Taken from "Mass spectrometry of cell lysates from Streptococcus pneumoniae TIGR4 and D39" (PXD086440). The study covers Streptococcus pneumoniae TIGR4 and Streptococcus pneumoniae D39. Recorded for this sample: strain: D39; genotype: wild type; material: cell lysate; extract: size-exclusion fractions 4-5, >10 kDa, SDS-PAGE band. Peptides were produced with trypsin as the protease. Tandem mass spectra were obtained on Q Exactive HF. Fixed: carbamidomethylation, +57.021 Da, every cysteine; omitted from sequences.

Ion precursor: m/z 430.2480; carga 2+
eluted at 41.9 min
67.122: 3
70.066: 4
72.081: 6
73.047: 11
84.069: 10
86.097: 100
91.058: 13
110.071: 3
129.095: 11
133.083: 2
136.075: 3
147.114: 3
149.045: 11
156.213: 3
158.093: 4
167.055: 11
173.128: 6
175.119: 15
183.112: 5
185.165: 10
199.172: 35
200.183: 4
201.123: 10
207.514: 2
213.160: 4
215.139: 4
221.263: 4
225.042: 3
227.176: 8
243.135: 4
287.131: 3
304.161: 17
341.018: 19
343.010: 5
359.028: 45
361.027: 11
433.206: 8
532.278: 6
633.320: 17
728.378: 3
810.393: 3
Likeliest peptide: LLTVEER 99%
PTMs: none; Formula: C37H66N10O13; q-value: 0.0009; Taxon: Streptococcus pneumoniae; Measured neutral mass: 858.481 Da; Stretches of unproven order: none
Identified fragments: [(86.097, "Imm-L/I"), (633.320, "y5"), (304.161, "y2"), (175.119, "y1"), (201.123, "internal TV"), (433.206, "y3"), (227.176, "b2"), (532.278, "y4"), (173.128, "internal TV-CO"), (72.081, "Imm-V"), (183.112, "internal TV-H2O"), (158.093, "y1-NH3"), (215.139, "internal LT"), (287.131, "y2-NH3")]